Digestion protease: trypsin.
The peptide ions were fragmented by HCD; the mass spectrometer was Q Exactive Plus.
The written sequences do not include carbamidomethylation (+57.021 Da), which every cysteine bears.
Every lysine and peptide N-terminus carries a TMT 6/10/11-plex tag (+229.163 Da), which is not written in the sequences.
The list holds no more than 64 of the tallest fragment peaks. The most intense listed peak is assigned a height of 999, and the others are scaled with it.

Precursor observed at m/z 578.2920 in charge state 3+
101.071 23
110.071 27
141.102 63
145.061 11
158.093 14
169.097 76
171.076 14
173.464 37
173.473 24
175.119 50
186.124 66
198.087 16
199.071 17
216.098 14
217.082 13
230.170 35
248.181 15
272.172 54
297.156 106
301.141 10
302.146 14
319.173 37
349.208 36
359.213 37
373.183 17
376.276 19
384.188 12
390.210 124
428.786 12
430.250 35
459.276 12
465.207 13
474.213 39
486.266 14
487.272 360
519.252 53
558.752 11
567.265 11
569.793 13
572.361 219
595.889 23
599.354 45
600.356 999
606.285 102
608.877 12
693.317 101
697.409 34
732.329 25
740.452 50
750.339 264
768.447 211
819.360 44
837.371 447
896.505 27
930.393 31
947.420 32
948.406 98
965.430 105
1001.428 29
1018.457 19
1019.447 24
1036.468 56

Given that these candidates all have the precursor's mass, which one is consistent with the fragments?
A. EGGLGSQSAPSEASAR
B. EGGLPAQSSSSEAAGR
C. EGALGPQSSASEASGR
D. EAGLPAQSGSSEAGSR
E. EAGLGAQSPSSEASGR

D: EAGLPAQSGSSEAGSR. Matched b and y ions per candidate: 2 for A, 2 for B, 9 for C, 18 for D and 11 for E.

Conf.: very high
Fragment matches: immonium Q (101.07); internal PA-CO (141.10); internal SG (145.06); y1-NH3 (158.09); internal PA (169.10); y1 (175.12); internal QS-H2O (198.09); internal SE-H2O (199.07); internal QS (216.10); internal SE (217.08); intact tag (230.17); internal PAQ (297.16); y3-NH3 (302.15); y3 (319.17); b1 (359.21); y4-NH3 (373.18); internal PAQS (384.19); y4 (390.21); b2 (430.25); a3 (459.28); y10-H2O++ (474.21); b3 (487.27); y5 (519.25); y12-NH3++ (558.75); y12++ (567.27); a4 (572.36); b4 (600.36); y6 (606.29); y7 (693.32); b5 (697.41); y8-H2O (732.33); a6 (740.45); y8 (750.34); b6 (768.45); y9-H2O (819.36); y9 (837.37); b7 (896.51); y10-H2O (947.42); y10-NH3 (948.41); y10 (965.43); y11-H2O (1018.46); y11-NH3 (1019.45); y11 (1036.47)